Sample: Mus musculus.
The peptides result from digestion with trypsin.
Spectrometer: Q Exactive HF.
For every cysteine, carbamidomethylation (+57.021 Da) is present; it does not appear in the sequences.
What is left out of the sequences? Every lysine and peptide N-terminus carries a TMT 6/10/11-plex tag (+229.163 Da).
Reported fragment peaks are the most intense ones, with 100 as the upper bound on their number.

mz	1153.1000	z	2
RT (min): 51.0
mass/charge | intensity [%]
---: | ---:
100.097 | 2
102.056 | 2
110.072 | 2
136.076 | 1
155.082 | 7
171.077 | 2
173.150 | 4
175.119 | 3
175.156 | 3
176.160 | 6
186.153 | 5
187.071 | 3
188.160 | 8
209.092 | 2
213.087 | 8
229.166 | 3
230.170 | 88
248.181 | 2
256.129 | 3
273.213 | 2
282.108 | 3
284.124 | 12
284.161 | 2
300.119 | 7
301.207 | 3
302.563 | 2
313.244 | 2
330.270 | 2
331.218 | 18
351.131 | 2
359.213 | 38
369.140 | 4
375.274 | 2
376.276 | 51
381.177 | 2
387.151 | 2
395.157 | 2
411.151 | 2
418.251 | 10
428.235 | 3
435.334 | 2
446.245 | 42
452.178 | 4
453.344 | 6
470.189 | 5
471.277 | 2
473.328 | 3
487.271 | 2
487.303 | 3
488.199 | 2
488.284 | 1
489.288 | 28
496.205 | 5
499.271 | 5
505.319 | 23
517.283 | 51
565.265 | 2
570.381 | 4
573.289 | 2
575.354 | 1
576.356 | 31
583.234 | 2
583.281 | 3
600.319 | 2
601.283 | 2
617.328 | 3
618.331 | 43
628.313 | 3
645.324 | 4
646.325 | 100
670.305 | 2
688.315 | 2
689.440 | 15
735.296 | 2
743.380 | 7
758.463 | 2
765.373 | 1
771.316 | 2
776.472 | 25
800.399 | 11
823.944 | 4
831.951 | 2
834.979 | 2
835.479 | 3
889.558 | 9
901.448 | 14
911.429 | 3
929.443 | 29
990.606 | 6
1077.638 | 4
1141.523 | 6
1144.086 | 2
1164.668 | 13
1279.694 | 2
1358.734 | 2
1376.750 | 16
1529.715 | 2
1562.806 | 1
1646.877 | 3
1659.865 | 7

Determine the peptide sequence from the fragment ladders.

Charge 2+ and m/z 1153.1000 put the neutral mass of the precursor at 2304.185 Da.

y ions: C-terminus first, starting mass water plus a proton (19.018):
y1 376.276: +357.258 = K(+229.16)
y2 505.319: +129.043 = E
y3 576.356: +71.037 = A
y4 689.440: +113.084 = L/I
y5 776.472: +87.032 = S
y6 889.558: +113.086 = L/I
y7 990.606: +101.048 = T
y8 1077.638: +87.032 = S
y9 1164.668: +87.030 = S
y10 1279.694: +115.026 = D
y11 1376.750: +97.056 = P
y13 1562.806: +186.056 = a mass that would fit A + D, or E + G
y14 1659.865: +97.059 = P
Delta mass, final y ion to intact peptide (MH+): 645.33 = an open gap

We read the b series from the N-terminus, starting from a proton (1.007):
b1 359.213: +358.206 = E with the terminal +229.16
b2 446.245: +87.032 = S
b3 517.283: +71.038 = A
b4 646.325: +129.042 = E
b5 743.380: +97.055 = P
b6 800.399: +57.019 = G
b7 929.443: +129.044 = E
b9 1141.523: +212.080 = a mass that would fit D + P
b? 1529.715: +388.192 = an open gap

The peptide comes out as ESAEPGEPDSSTLSLAEK, calculated mass 2304.174 Da. The masses do not tell L from I, so that choice is not read from the ladders.

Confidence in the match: firm
Marked peaks:
376.276  y1
505.319  y2
576.356  y3
689.440  y4
776.472  y5
889.558  y6
990.606  y7
1077.638  y8
1164.668  y9
1279.694  y10
1376.750  y11
1562.806  y13
1659.865  y14
359.213  b1
446.245  b2
517.283  b3
646.325  b4
743.380  b5
800.399  b6
929.443  b7
1141.523  b9
1529.715  b13
487.303  y2-H2O
758.463  y5-H2O
1358.734  y11-H2O
428.235  b2-H2O
499.271  b3-H2O
628.313  b4-H2O
911.429  b7-H2O
331.218  a1
418.251  a2
489.288  a3
618.331  a4
901.448  a7
1144.086  prec-H2O²⁺
155.082  internal-PG
187.071  internal-GE
213.087  internal-PD
282.108  internal-PDS-H2O
284.124  internal-EPG
300.119  internal-PDS
381.177  internal-PGEP
387.151  internal-PDSS
488.199  internal-PDSST
496.205  internal-PGEPD
583.234  internal-PGEPDS
601.283  internal-PDSSTL
102.056  immonium E
230.170  cleaved tag